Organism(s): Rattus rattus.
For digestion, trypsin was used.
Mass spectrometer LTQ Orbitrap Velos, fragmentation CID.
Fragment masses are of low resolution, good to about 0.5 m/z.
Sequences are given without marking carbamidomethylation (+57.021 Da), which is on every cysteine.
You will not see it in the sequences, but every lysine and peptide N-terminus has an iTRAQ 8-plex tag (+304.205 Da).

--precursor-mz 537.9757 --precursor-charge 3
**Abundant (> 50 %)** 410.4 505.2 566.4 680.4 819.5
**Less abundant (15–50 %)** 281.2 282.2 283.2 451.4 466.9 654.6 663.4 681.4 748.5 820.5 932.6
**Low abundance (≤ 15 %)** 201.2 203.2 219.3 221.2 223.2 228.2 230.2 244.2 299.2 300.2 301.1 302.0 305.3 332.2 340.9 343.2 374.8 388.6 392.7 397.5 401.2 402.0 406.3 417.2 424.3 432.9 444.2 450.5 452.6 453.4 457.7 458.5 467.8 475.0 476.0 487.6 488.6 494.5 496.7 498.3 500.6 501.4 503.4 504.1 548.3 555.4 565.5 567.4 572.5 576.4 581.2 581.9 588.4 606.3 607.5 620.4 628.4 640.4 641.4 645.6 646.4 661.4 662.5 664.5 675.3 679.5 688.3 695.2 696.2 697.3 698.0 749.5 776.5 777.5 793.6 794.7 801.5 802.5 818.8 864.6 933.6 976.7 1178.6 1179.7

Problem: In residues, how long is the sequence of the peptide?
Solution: 9 amino acid residues.

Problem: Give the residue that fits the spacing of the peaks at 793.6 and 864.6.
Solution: The separation is 71.0, consistent with alanine (A) at residue mass 71.0.

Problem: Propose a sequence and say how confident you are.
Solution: SLDQAINDK
Assignment confidence: high

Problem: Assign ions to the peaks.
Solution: 340.9 -> y3(2+), 374.8 -> b4(2+), 397.5 -> y4(2+), 410.4 -> b5(2+), 432.9 -> y5(2+), 451.4 -> y1, 452.6 -> y1 13C, 466.9 -> b6(2+), 566.4 -> y2, 567.4 -> y2 13C, 620.4 -> b3, 662.5 -> y3-H2O, 663.4 -> y3-NH3, 664.5 -> y3-NH3 13C, 680.4 -> y3, 681.4 -> y3 13C, 748.5 -> b4, 749.5 -> b4 13C, 793.6 -> y4, 794.7 -> y4 13C, 801.5 -> b5-H2O, 819.5 -> b5, 820.5 -> b5 13C, 864.6 -> y5, 932.6 -> b6, 933.6 -> b6 13C